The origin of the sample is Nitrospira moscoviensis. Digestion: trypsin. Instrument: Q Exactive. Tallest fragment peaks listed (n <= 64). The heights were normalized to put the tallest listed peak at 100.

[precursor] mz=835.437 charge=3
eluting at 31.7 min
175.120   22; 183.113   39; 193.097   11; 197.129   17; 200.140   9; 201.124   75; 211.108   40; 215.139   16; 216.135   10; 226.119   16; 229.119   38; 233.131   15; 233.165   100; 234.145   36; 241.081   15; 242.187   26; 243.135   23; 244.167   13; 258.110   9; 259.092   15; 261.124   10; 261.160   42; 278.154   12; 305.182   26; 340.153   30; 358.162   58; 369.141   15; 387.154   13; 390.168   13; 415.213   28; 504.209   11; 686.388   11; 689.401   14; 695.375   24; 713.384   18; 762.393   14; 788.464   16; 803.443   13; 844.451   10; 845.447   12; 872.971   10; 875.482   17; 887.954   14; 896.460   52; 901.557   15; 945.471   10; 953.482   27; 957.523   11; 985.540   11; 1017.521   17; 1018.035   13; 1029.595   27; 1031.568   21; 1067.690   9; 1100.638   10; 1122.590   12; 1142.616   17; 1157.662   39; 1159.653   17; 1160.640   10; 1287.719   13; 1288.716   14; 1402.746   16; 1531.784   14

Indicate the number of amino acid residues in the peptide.
Number of residues: 22.

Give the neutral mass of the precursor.
2503.289 Da, calculated as (m/z − 1.00728) × 3.

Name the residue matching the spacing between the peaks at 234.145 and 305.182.
They sit 71.037 apart, and that matches alanine (A) (residue mass 71.037).

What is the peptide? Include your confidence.
EVELKNPYENMGAQLVREVASK [almost certain]

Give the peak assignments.
234.145 (y2) | 305.182 (y3) | 689.401 (y6) | 788.464 (y7) | 901.557 (y8) | 1029.595 (y9) | 1100.638 (y10) | 1157.662 (y11) | 1288.716 (y12) | 1402.746 (y13) | 1531.784 (y14) | 896.460 (y16++) | 953.482 (y17++) | 1017.521 (y18++) | 229.119 (b2) | 358.162 (b3) | 713.384 (b6) | 216.135 (y2-H2O) | 887.954 (y16-NH3++) | 211.108 (b2-H2O) | 340.153 (b3-H2O) | 695.375 (b6-H2O) | 201.124 (a2) | 215.139 (internal EL-CO) | 233.131 (internal PY-CO) | 242.187 (internal LK) | 243.135 (internal EL) | 261.124 (internal PY) | 390.168 (internal PYE) | 504.209 (internal NPYE)

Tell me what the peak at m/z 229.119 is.
The peak at m/z 229.119 is the ion b2, which here means the first 2 residues (EV), charge 1+.

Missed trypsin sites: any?
Cleavage was missed after K5 and R17, for a total of 2.